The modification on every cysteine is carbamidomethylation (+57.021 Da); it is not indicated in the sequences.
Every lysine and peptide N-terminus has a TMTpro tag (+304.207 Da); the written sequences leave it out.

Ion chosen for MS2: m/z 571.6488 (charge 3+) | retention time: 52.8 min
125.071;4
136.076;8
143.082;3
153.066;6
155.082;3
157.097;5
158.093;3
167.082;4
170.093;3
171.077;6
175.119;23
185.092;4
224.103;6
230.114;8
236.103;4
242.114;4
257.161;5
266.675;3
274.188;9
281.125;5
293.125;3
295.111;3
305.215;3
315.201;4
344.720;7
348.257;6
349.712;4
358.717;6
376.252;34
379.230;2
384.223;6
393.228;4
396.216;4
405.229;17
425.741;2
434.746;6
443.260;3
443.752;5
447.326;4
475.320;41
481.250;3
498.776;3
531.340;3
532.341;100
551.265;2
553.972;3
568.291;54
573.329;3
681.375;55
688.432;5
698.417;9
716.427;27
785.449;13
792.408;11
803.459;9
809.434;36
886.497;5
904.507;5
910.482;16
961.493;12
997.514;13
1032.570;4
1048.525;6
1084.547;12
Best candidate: AVGPSSTQLYMVR
How sure: 0.99
PTMs: only the fixed ones
Elemental formula: C69[13C]7H126N18[15N]2O22S
Calculated monoisotopic mass: 1711.9252 Da
Precursor error: -0.4 ppm
Explained intensity: 82%
Bonds covered: 12 of 12
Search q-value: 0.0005
Residues whose order the peaks leave open: none
Identified fragments: b3+ (532.34); y5+ (681.38); y4+ (568.29); b2+ (475.32); y6+ (809.43); b1+ (376.25); b5+ (716.43); y1+ (175.12); y3+ (405.23); y7+ (910.48); y8+ (997.51); b6-H2O+ (785.45); y9+ (1084.55); y6-NH3+ (792.41); b5-H2O+ (698.42); b6+ (803.46); y2+ (274.19); imm Y (136.08); int(TQ) (230.11); int(GPS-H2O) (224.10); a1+ (348.26); int(VG) (157.10); y2-NH3+ (257.16); b7-H2O+ (886.50); a5+ (688.43); b7+ (904.51); b8+ (1032.57); int(GPS) (242.11); a2+ (447.33); int(PS) (185.09); int(PS-H2O) (167.08); int(GP) (155.08); y1-NH3+ (158.09); whole tag (305.22); int(YM) (295.11); y4-NH3+ (551.27)

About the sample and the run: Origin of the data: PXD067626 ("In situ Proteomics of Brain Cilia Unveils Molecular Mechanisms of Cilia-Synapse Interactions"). The sample material stems from Mus musculus. The sample: extract: streptavidin-enriched biotinylated proteins; fraction: fraction 9. Enzymatic digestion was performed using trypsin. Peptide fragmentation: HCD.